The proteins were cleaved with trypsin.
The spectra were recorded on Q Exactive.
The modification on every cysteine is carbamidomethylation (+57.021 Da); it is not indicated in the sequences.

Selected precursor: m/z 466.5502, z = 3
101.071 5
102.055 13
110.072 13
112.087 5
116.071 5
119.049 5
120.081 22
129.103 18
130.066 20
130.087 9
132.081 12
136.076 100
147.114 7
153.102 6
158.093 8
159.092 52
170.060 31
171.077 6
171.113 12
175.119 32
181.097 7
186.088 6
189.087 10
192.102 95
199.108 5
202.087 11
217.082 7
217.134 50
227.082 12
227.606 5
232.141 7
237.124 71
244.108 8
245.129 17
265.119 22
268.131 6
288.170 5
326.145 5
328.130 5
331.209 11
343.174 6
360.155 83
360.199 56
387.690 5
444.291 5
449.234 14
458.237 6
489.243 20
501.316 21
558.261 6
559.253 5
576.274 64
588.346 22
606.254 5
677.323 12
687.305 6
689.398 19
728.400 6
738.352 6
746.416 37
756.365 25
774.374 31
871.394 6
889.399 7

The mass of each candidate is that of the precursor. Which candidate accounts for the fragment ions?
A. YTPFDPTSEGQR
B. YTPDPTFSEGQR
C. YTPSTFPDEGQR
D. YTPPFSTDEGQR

Selected: A, YTPFDPTSEGQR. Matched b and y ion counts: 9 for A, 6 for B, 5 for C and 5 for D.

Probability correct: 99%
Fragment ions:
Y immonium 136.08
internal PFD 360.16
a2+ 237.12
y5+ 576.27
y3+ 360.20
internal PF-CO 217.13
y1+ 175.12
y7+ 774.37
y7-H2O+ 756.37
F immonium 120.08
b2+ 265.12
y4+ 489.24
internal PF 245.13
E immonium 102.06
internal TP-CO 171.11
y6+ 677.32
internal TS 189.09
y1-NH3+ 158.09
internal SE 217.08
internal TP-H2O 181.10
y8+ 889.40
internal GQ 186.09
y5-H2O+ 558.26
y8-H2O+ 871.39
y3-NH3+ 343.17
internal TS-H2O 171.08
y5-NH3+ 559.25
internal TP 199.11
b5-H2O+ 606.25
R-NH3 immonium 112.09
y7++ 387.69
Q immonium 101.07